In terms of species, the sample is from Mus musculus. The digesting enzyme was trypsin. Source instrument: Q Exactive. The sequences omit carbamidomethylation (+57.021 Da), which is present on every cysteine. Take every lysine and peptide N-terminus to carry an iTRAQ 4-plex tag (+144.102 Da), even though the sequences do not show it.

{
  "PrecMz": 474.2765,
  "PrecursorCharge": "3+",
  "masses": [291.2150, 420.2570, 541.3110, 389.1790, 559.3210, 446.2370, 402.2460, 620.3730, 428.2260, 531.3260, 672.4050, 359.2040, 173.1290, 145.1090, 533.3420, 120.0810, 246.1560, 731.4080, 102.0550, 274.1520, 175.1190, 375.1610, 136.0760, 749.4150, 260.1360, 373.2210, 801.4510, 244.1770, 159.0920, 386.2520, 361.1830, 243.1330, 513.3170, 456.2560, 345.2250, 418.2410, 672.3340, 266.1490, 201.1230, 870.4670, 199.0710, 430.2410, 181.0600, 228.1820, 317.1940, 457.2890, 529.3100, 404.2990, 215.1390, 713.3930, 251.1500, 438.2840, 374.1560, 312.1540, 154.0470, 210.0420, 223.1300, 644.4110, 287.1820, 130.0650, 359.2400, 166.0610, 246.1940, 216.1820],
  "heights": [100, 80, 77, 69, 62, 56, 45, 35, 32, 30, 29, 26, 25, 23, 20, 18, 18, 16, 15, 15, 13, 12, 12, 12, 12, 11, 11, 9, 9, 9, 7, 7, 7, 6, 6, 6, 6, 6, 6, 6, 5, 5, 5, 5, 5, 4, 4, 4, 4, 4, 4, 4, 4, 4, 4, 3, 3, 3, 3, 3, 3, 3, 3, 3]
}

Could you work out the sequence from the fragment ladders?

Precursor (3+) at m/z 474.2765: neutral mass 1419.808 Da.

y ladder, read from the C-terminal end, beginning with water plus a proton (19.018):
y1 291.2150: +272.1972 = K(+144.10)
y2 420.2570: +129.0420 = E
y3 533.3420: +113.0850 = L/I
y4 620.3730: +87.0310 = S
y5 749.4150: +129.0420 = E
The gap from the last y ion to the whole peptide (MH+) is 671.40, which corresponds to a gap of unknown composition

b series | from N-terminus | start H+ (1.007):
b1 244.1770: +243.1697 = V with the terminal +144.10
b2 359.2040: +115.0270 = D
b3 446.2370: +87.0330 = S
b4 559.3210: +113.0840 = L/I
b5 672.4050: +113.0840 = L/I
b6 801.4510: +129.0460 = E

Peptide matched to the spectrum: VDSLLESLEK, computed mass 1419.806 Da. These steps cannot tell L from I.

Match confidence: 0.99
Peaks accounted for:
Imm-E: 102.0550
whole tag: 145.1090
SL-CO internal: 173.1290
SL internal: 201.1230
LE-CO internal: 215.1390
a1: 216.1820
LE internal: 243.1330
b1: 244.1770
y1: 291.2150
b2: 359.2040
y2-H2O: 402.2460
a3: 418.2410
y2: 420.2570
b3-H2O: 428.2260
b3: 446.2370
a4: 531.3260
y3: 533.3420
b4-H2O: 541.3110
b4: 559.3210
y4: 620.3730
a5: 644.4110
b5: 672.4050
y5-H2O: 731.4080
y5: 749.4150
b6: 801.4510
b7-H2O: 870.4670